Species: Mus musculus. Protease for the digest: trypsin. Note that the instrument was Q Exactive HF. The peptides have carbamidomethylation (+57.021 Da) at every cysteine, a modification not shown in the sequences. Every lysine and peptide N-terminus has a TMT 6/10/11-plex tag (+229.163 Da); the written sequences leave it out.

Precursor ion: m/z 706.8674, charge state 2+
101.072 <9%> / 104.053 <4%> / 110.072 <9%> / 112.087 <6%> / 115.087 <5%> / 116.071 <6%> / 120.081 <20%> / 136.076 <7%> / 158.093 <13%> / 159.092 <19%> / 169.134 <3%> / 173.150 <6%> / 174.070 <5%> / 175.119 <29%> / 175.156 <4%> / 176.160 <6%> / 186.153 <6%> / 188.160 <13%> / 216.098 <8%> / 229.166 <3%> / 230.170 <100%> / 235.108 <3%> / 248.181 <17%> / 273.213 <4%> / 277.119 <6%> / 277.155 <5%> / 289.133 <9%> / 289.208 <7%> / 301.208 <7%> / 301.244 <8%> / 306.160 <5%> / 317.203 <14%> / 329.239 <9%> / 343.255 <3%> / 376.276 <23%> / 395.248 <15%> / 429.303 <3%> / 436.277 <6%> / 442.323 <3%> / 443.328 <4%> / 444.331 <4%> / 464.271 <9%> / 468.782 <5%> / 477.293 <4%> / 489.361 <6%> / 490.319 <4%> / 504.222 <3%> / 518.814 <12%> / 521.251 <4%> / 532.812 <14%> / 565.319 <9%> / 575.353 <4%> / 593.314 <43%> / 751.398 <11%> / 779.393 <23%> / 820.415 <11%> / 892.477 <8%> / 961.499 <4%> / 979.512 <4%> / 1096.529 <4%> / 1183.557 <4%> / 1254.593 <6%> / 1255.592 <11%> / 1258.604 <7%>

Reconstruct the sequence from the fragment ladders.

In neutral form, the 2+ precursor at m/z 706.8674 has a mass of 1411.720 Da.

y ions read from the C-terminal end; the starting point is water plus a proton (19.018):
y1 175.119: +156.101 = R
y2 306.160: +131.041 = M
y4 521.251: +215.091 = a gap, perhaps N + T, or Q + S
y6 820.415: +299.164 = a gap, perhaps L/I + W
y8 1096.529: +276.114 = a gap, perhaps E + F
Last y ion to whole peptide (MH+): 316.20 = S with the terminal +229.16

b ladder, starting at 1.007 for a proton, read from the N-terminus:
b1 317.203: +316.196 = S with the terminal +229.16
b2 464.271: +147.068 = F
b3 593.314: +129.043 = E
b4 779.393: +186.079 = W
b5 892.477: +113.084 = L/I
b6 979.512: +87.035 = S
Step from the last b ion to MH+ less water: 415.20 = a gap of unknown composition

Joining the ladders at b 979.512 and y 306.160: 128.06 = Q

Match = SFEWLSQMR, mass (calc.) = 1411.712 Da. Caveat: nothing in these steps tells L from I.

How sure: confident, 99%
Peak identities:
101.072 → imm. Q
104.053 → imm. M
112.087 → imm. R-NH3
120.081 → imm. F
158.093 → y1-NH3
159.092 → imm. W
175.119 → y1
230.170 → cleaved tag
289.133 → y2-NH3
289.208 → a1
306.160 → y2
317.203 → b1
436.277 → a2
464.271 → b2
504.222 → y4-NH3
521.251 → y4
565.319 → a3
593.314 → b3
751.398 → a4
779.393 → b4
820.415 → y6
892.477 → b5
961.499 → b6-H2O
979.512 → b6
1096.529 → y8